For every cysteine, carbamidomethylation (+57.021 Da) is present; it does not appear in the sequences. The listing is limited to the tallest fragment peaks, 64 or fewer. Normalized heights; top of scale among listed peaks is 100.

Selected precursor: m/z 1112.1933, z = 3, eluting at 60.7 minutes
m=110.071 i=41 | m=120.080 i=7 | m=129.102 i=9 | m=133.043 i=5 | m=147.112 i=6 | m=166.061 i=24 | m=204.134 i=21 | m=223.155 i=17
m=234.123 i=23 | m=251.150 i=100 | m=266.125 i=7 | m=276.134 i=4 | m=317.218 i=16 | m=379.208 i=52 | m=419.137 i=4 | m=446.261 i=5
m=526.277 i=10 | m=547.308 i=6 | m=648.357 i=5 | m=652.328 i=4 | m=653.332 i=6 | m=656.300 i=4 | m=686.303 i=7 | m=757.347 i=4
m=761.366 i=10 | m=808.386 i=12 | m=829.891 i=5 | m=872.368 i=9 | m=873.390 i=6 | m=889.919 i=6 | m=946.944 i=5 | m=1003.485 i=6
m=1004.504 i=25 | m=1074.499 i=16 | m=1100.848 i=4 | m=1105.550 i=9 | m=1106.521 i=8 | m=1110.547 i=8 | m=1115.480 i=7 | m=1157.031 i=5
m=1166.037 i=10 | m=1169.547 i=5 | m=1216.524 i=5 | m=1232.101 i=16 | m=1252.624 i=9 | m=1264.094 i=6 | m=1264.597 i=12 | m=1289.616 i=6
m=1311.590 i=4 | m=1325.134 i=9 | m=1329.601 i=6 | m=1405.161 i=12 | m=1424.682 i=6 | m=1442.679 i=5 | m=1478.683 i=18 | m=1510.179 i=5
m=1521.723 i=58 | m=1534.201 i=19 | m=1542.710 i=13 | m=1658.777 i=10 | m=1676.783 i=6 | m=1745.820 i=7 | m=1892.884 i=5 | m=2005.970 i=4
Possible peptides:
  LHQFCADGWTILFSHPGDFTPVCTTELGK (prob. 99%)
Chemical formula: C151H220N38O44S2
Precursor error: -0.2 ppm
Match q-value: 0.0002
Precursor neutral mass: 3333.558 Da
Ion assignments: 147.112 -> y1; 204.134 -> y2; 317.218 -> y3; 446.261 -> y4; 547.308 -> y5; 648.357 -> y6; 808.386 -> y7; 1004.504 -> y9; 1105.550 -> y10; 1252.624 -> y11; 1424.682 -> y13; 1521.723 -> y14; 761.366 -> y14++; 1658.777 -> y15; 829.891 -> y15++; 1745.820 -> y16; 1892.884 -> y17; 946.944 -> y17++; 2005.970 -> y18; 1003.485 -> y18++; 1110.547 -> y20++; 1232.101 -> y22++; 1289.616 -> y23++; 1325.134 -> y24++; 1405.161 -> y25++; 1478.683 -> y26++; 1542.710 -> y27++; 1074.499 -> y28+++; 251.150 -> b2; 379.208 -> b3; 526.277 -> b4; 686.303 -> b5; 757.347 -> b6; 872.368 -> b7; 1115.480 -> b9; 1216.524 -> b10; 1329.601 -> b11; 1442.679 -> b12; 1676.783 -> b14; 1166.037 -> b20++; 1264.094 -> b22++; 129.102 -> y1-H2O; 1534.201 -> y27-NH3++; 1311.590 -> b11-H2O; 656.300 -> b11-H2O++; 1157.031 -> b20-H2O++; 223.155 -> a2; 1106.521 -> parent-NH3+++; 266.125 -> int HQ; 276.134 -> int QF; 110.071 -> H immonium; 120.080 -> F immonium; 133.043 -> C(cam) immonium; 1264.597 -> b22++ 13C

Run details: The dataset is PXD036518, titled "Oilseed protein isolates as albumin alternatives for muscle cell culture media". Alkaline extraction (pH 12.5), acid precipitation (pH 4.5), resolubilization at pH 7.2, 3 kDa ultrafiltration; DTT/IAA, S-trap trypsin digestion; nanoLC C18 100-min gradient, Orbitrap Exploris 480 DDA. Sample conditions: organism: Glycine max; material: soybean protein isolate; extract: alkaline extraction, acid precipitation, soluble at pH 7.2, ultrafiltration 3 kDa. Digest: trypsin. Measured on Orbitrap Exploris 480 (HCD).